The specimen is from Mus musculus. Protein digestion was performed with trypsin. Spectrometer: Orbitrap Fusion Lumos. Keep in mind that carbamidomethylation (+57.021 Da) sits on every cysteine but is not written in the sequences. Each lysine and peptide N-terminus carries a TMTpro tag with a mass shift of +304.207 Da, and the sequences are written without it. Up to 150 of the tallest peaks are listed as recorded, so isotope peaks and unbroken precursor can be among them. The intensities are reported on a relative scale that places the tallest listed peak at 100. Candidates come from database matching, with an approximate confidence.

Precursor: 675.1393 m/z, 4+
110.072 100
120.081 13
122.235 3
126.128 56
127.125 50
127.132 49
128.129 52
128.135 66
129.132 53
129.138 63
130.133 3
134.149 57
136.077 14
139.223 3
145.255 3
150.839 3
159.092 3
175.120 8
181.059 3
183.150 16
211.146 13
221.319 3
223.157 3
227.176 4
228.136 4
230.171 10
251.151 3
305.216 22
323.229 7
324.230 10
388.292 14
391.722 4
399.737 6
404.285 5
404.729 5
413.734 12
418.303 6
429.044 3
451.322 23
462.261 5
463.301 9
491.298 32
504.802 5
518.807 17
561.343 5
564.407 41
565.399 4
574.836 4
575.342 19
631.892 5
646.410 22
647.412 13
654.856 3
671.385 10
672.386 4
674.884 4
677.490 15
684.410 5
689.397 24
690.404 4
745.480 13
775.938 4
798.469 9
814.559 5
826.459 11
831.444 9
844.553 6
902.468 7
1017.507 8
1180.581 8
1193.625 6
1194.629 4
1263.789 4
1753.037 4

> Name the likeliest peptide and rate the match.
WPTHPLLIQCFADHILK - 0.99

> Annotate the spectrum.
110.072 [H immonium], 120.081 [F immonium], 126.128 [tag reporter], 127.125 [tag reporter], 127.132 [tag reporter], 128.129 [tag reporter], 128.135 [tag reporter], 129.132 [tag reporter], 129.138 [tag reporter], 130.133 [tag reporter], 134.149 [tag reporter], 159.092 [W immonium], 183.150 [int. PL-CO], 211.146 [int. PL], 223.157 [int. HI-CO], 227.176 [int. LL], 251.151 [int. HI], 305.216 [whole tag], 324.230 [int. PLL], 404.729 [b(4)-H2O(2+)], 413.734 [b(4)(2+)], 451.322 [y(1)], 462.261 [b(5)(2+)], 463.301 [a(1)], 491.298 [b(1)], 518.807 [b(6)(2+)], 564.407 [y(2)], 575.342 [b(7)(2+)], 631.892 [b(8)(2+)], 671.385 [b(3)-H2O], 672.386 [b(3)-H2O isotope], 677.490 [y(3)], 689.397 [b(3)], 690.404 [b(3) isotope], 775.938 [b(10)(2+)], 798.469 [a(4)], 814.559 [y(4)], 826.459 [b(4)]